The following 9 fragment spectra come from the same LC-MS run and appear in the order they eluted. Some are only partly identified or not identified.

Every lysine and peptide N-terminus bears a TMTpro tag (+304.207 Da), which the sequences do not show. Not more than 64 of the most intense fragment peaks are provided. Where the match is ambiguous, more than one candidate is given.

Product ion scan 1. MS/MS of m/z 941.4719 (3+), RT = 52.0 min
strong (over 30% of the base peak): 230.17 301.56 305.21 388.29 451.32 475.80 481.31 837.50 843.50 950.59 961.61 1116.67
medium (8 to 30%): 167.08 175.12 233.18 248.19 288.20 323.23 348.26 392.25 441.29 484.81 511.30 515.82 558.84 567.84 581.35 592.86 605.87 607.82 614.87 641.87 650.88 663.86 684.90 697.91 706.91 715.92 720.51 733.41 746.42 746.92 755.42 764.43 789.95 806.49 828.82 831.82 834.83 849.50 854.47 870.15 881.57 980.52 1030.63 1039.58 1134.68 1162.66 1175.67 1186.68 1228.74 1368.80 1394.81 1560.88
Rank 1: SGKS[+79.9663]PSPS[+79.9663]PTS[+79.9663]PGSLRK
Match probability: 50%
Next best: SGKS[+79.9663]PS[+79.9663]PSPTS[+79.9663]PGSLRK, 40%; SGKSPS[+79.9663]PS[+79.9663]PTS[+79.9663]PGSLRK, 10%
These differ only in where the modification sits.
Assignments for the first candidate: intact tag at 305.21, b1 at 392.25, b3++ at 441.29, y1 at 451.32, b4-H3PO4++ at 475.80, y6++ at 481.31, internal PGSLR at 511.30, y7-H3PO4++ at 515.82, b6-H3PO4++ at 567.84, b6-H2O++ at 607.82, y9-H3PO4++ at 614.87, y9++ at 663.86, y3 at 720.51, b3 at 881.57, b4-H3PO4 at 950.59, y6 at 961.61, y7-H3PO4 at 1030.63, b6-H3PO4 at 1134.68, y9-H3PO4 at 1228.74

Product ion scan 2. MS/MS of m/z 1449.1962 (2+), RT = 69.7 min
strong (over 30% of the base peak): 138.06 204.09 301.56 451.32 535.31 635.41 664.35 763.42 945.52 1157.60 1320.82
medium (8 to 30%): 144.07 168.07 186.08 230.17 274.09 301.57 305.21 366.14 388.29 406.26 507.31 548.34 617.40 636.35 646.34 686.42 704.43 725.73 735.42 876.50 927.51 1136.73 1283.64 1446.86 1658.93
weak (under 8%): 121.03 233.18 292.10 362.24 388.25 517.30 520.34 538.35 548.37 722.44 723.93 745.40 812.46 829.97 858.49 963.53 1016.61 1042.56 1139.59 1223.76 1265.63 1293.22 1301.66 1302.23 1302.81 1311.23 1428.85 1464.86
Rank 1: TEEVLS[+79.9663]PDGS[+79.9663]PSKS[+79.9663]PSK
Match probability: 80%
Next best: TEEVLS[+79.9663]PDGS[+79.9663]PS[+79.9663]KSPSK, 5%
These differ only in where the modification sits.
Assignments for the first candidate: intact tag at 305.21, b1 at 406.26, y1 at 451.32, a2 at 507.31, b2-H2O at 517.30, y2-H2O at 520.34, b2 at 535.31, y2 at 538.35, y3-H2O at 617.40, y3 at 635.41, a3 at 636.35, b3-H2O at 646.34, b3 at 664.35, y4-H3PO4 at 704.43, a4 at 735.42, b4-H2O at 745.40, b4 at 763.42, b5-H2O at 858.49, b5 at 876.50, b6-H3PO4 at 945.52, y5-H3PO4 at 1136.73, b8-H3PO4 at 1157.60, y6-H3PO4 at 1223.76, y7-H3PO4 at 1320.82

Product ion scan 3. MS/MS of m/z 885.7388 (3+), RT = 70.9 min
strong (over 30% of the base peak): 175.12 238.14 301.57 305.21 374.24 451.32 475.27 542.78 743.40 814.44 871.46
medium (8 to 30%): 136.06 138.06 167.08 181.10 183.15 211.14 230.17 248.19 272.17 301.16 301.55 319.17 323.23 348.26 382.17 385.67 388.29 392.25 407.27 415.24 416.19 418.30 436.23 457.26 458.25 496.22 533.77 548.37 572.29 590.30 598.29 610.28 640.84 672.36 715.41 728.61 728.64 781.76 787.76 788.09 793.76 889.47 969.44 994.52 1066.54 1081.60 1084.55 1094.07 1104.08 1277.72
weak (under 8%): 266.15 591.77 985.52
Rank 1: S[+79.9663]PSGGAAGPLLT[+79.9663]PS[+79.9663]QSLDGSRR
Match probability: 35%
Next best: S[+79.9663]PSGGAAGPLLT[+79.9663]PSQS[+79.9663]LDGSRR, 25%; SPS[+79.9663]GGAAGPLLT[+79.9663]PS[+79.9663]QSLDGSRR, 20%; SPS[+79.9663]GGAAGPLLT[+79.9663]PSQS[+79.9663]LDGSRR, 15%
These differ only in where the modification sits.
Assignments for the first candidate: y1 at 175.12, y4++ at 238.14, internal GSR at 301.16, intact tag at 305.21, internal DGSR at 416.19, y4-H2O at 457.26, y4-NH3 at 458.25, y4 at 475.27, y10-H3PO4++ at 542.78, y5-H2O at 572.29, y5 at 590.30, y10++ at 591.77, b5-H3PO4 at 672.36, b6-H3PO4 at 743.40, b7-H3PO4 at 814.44, b8-H3PO4 at 871.46, b8 at 969.44, b10-H3PO4 at 1081.60, y10-H3PO4 at 1084.55

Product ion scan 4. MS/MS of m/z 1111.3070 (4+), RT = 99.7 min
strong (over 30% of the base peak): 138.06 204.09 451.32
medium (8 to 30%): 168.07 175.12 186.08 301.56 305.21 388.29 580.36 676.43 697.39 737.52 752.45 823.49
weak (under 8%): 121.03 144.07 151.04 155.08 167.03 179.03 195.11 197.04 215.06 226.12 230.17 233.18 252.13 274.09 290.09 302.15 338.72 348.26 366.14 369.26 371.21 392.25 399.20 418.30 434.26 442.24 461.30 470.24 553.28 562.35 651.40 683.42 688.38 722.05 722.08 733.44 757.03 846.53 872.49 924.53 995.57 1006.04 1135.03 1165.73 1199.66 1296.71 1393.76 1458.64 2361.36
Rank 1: KPSPFLSHSGDHEAN[+0.9840]GPGET[+79.9663]SLNPPGFATATAEK
Match probability: 40%
Next best: KPSPFLSHS[+79.9663]GDHEANGPGETSLNPPGFATATAEK as its M+1 isotope, 30%; KPSPFLSHSGDHEANGPGET[+79.9663]SLN[+0.9840]PPGFATATAEK, 10%; KPSPFLS[+79.9663]HSGDHEANGPGETSLNPPGFATATAEK as its M+1 isotope, 5%
Assignments for the first candidate: internal PPG at 252.13, internal PGF at 302.15, intact tag at 305.21, b1++ at 369.26, internal PPGF at 399.20, y1 at 451.32, b3++ at 461.30, internal PPGFA at 470.24, y2-H2O at 562.35, y2 at 580.36, y3 at 651.40, b7++ at 683.42, y11-H2O++ at 688.38, y11++ at 697.39, b1 at 737.52, y4 at 752.45, y5 at 823.49, b11-H2O++ at 872.49, y6 at 924.53, y7 at 995.57, b13-NH3++ at 1006.04, b5 at 1165.73, y9 at 1199.66, y10 at 1296.71, y11 at 1393.76

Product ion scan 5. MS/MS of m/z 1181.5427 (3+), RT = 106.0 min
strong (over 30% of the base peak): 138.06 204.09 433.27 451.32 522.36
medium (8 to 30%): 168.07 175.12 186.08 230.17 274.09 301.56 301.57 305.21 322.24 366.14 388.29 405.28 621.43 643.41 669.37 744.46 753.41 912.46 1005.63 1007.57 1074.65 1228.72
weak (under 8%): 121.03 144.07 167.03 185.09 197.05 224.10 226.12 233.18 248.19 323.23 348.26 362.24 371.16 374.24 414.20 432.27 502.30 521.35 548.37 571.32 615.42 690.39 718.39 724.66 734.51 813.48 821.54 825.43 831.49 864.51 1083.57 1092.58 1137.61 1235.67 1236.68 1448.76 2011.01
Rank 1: QPLTSPGS[+79.9663]VSS[+79.9663]S[+79.9663]RDSSVPGS[+79.9663]PSSIVAK
Match probability: 10%
Next best: QPLTSPGS[+79.9663]VS[+79.9663]S[+79.9663]SRDSSVPGS[+79.9663]PSSIVAK, 10%; QPLTSPGS[+79.9663]VS[+79.9663]SS[+79.9663]RDSSVPGS[+79.9663]PSSIVAK, 10%; QPLTSPGSVS[+79.9663]S[+79.9663]SRDSS[+79.9663]VPGS[+79.9663]PSSIVAK, 5%
These differ only in where the modification sits.
Assignments for the first candidate: intact tag at 305.21, a1 at 405.28, b1 at 433.27, y1 at 451.32, y2 at 522.36, a3 at 615.42, y3 at 621.43, b3 at 643.41, y4 at 734.51, b4 at 744.46, b5-H2O at 813.48, y5 at 821.54, b5 at 831.49, y7 at 1005.63, y8-H3PO4 at 1074.65, y10-H3PO4 at 1228.72

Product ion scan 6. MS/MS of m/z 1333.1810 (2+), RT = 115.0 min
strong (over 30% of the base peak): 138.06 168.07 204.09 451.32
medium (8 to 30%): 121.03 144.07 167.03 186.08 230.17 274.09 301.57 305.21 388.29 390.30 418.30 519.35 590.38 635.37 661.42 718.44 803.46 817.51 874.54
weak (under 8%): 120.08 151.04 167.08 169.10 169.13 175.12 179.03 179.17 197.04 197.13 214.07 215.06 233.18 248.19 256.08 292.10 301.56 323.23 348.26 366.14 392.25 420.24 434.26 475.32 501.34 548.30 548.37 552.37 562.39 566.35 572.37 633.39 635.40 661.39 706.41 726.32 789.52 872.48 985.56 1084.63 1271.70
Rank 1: LTAAGVGPVQGEVLS[+79.9663]PAS[+79.9663]DK as its M+1 isotope
Match probability: 95%
Next best: none in contention
Assignments: intact tag at 305.21, a1 at 390.30, b1 at 418.30, y1 at 451.32, b2-H2O at 501.34, b2 at 519.35, a3 at 562.39, y2 at 566.35, b3-H2O at 572.37, b3 at 590.38, y3-H3PO4 at 635.37, b4 at 661.42, y4-H3PO4 at 706.41, b5 at 718.44, a6 at 789.52, y5-H3PO4 at 803.46, b6 at 817.51, b7 at 874.54

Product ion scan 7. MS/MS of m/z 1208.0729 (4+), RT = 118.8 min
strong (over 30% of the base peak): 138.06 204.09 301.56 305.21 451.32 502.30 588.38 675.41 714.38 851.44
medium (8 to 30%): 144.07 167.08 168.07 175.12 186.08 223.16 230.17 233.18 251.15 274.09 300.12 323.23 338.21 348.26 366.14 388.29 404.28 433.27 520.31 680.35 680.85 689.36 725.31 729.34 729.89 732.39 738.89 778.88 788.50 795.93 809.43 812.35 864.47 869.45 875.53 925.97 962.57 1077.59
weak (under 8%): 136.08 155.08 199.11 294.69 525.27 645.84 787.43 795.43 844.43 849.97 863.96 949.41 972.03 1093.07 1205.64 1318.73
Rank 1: QS[+79.9663]PDHPTLGASVLHITENGPTEVDYS[+79.9663]PSDIQDSSLSHK as its M+2 isotope
Match probability: 60%
Next best: QS[+79.9663]PDHPTLGASVLHIT[+79.9663]ENGPTEVDYSPSDIQDSSLSHK as its M+2 isotope, 15%; QS[+79.9663]PDHPTLGASVLHITENGPT[+79.9663]EVDYSPSDIQDSSLSHK as its M+2 isotope, 10%; QS[+79.9663]PDHPTLGASVLHITENGPTEVDY[+79.9663]SPSDIQDSSLSHK as its M+2 isotope, 10%
These differ only in where the modification sits.
Assignments for the first candidate: Y immonium at 136.08, internal GP at 155.08, internal PT at 199.11, internal LH-CO at 223.16, internal LH at 251.15, y2++ at 294.69, internal PSD at 300.12, intact tag at 305.21, y3++ at 338.21, b1 at 433.27, y1 at 451.32, b2-H3PO4 at 502.30, b7-H3PO4++ at 525.27, y2 at 588.38, b10-H3PO4++ at 645.84, y3 at 675.41, b16+++ at 680.35, b11-H3PO4++ at 689.36, b4-H3PO4 at 714.38, b11-H2O++ at 729.34, b12-H3PO4++ at 738.89, b12-H2O++ at 778.88, y4 at 788.50, b13-H3PO4++ at 795.43, b13-H3PO4++ M+1 at 795.93, y12++ at 809.43, b4 at 812.35, b13++ at 844.43, b5-H3PO4 at 851.44, b14-H3PO4++ at 863.96, b14-H3PO4++ M+1 at 864.47, y5 at 875.53, b5 at 949.41, y6 at 962.57, y7 at 1077.59, y8 at 1205.64, y9 at 1318.73

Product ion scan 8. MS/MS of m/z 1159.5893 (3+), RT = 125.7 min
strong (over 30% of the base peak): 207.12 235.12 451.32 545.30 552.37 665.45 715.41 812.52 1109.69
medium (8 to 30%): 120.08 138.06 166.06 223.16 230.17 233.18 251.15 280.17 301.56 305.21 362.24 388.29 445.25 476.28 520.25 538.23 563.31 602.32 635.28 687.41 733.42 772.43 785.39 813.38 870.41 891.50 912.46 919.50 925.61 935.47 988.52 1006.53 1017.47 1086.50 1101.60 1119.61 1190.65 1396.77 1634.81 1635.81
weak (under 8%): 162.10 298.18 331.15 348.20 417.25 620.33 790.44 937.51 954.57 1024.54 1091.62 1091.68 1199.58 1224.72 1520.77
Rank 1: GNS[+79.9663]GLGFSIAGGTDNPHIGDDPSIFITK as its M+1 isotope
Match probability: 99%
Next best: none in contention
Assignments: F immonium at 120.08, internal PH-CO at 207.12, internal HI-CO at 223.16, internal PH at 235.12, internal HI at 251.15, internal PSI-H2O at 280.17, internal PSI at 298.18, intact tag at 305.21, internal PHI at 348.20, b1 at 362.24, internal PSIF at 445.25, y1 at 451.32, b2 at 476.28, internal PHIGD at 520.25, b3-H3PO4 at 545.30, y2 at 552.37, b4-H3PO4 at 602.32, internal PHIGDD at 635.28, y3 at 665.45, b5-H3PO4 at 715.41, b6-H3PO4 at 772.43, a5 at 785.39, y4 at 812.52, b5 at 813.38, b6 at 870.41, b7-H3PO4 at 919.50, y5 at 925.61, b8-H3PO4 at 1006.53, b7 at 1017.47, b8-H2O at 1086.50, y7-H2O at 1091.68, y7 at 1109.69, b9-H3PO4 at 1119.61, b10-H3PO4 at 1190.65, b9-H2O at 1199.58, y8 at 1224.72, y10 at 1396.77, b14-H3PO4 at 1520.77, b15-H3PO4 at 1634.81, b15-H3PO4 M+1 at 1635.81

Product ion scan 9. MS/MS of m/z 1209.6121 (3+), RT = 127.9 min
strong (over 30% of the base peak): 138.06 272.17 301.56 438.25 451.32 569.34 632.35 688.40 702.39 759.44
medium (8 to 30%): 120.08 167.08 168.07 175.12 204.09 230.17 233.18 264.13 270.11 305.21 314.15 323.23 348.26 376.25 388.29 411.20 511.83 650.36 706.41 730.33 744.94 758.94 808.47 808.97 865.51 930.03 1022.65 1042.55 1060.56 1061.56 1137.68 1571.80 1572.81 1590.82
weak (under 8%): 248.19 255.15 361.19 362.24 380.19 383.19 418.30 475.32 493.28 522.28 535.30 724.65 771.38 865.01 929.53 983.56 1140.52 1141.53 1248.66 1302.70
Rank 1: GIKDDEHIVLEPGDLFPPFS[+79.9663]PPPS[+79.9663]PR as its M+2 isotope
Match probability: 99%
Next best: none in contention
Assignments: F immonium at 120.08, y1 at 175.12, y2-NH3 at 255.15, internal PGD at 270.11, y2 at 272.17, intact tag at 305.21, b1 at 362.24, internal EHI at 380.19, internal PGDL at 383.19, y4-H3PO4 at 438.25, b2 at 475.32, b4++ at 511.83, y5-H3PO4 at 535.30, b5++ at 569.34, y6-H3PO4 at 632.35, b7++ at 702.39, y6 at 730.33, b8++ at 758.94, b8++ M+1 at 759.44, b9++ at 808.47, b9++ M+1 at 808.97, b10++ at 865.01, b10++ M+1 at 865.51, b11++ at 929.53, b11++ M+1 at 930.03, b4 at 1022.65, b5 at 1137.68, y10-H3PO4 at 1140.52, y10-H3PO4 M+1 at 1141.53

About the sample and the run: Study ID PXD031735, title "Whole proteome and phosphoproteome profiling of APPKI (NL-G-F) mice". Taxon: Mus musculus. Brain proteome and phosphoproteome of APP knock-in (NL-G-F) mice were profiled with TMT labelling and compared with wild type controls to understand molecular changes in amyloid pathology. Brains lysed, digested, labeled with 16 TMT tags and pooled; basic pH RP fractionation, 95% phosphopeptide enrichment and 5% whole proteome; nano-LC 2.5 h (proteome) or 4 h (phospho) gradient on Q Exactive HF. Experimental condition: material: brain. Peptides were generated by digestion with trypsin. Spectra were acquired by HCD fragmentation; the instrument was Q Exactive HF.